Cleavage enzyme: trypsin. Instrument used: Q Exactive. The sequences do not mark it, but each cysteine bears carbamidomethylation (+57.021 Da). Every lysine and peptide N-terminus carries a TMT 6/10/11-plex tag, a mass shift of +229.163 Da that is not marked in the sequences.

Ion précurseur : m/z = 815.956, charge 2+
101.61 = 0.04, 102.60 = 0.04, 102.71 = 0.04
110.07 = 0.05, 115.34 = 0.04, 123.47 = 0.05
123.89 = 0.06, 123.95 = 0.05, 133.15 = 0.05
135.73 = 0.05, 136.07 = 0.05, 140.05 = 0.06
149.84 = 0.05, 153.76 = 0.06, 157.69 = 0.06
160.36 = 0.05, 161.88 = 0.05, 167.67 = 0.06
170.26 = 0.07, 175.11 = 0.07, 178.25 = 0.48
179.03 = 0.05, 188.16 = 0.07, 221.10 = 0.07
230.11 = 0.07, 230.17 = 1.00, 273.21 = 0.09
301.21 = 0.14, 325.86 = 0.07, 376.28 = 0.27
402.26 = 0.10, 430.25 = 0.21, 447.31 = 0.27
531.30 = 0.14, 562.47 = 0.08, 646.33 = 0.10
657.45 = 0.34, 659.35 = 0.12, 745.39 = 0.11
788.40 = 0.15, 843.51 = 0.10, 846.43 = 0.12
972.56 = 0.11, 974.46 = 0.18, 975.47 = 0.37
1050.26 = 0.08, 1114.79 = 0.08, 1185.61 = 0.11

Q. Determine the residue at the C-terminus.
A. K = lysine.

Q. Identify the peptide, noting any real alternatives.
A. AETQEGEPIAK
Assignment confidence: secure, 99%

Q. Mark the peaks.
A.
y1	376.28
y2	447.31
y4	657.45
y6	843.51
y7	972.56
b1	301.21
b2	430.25
b3	531.30
b4	659.35
b5	788.40
b7	974.46
a1	273.21
a2	402.26
tag ion	230.17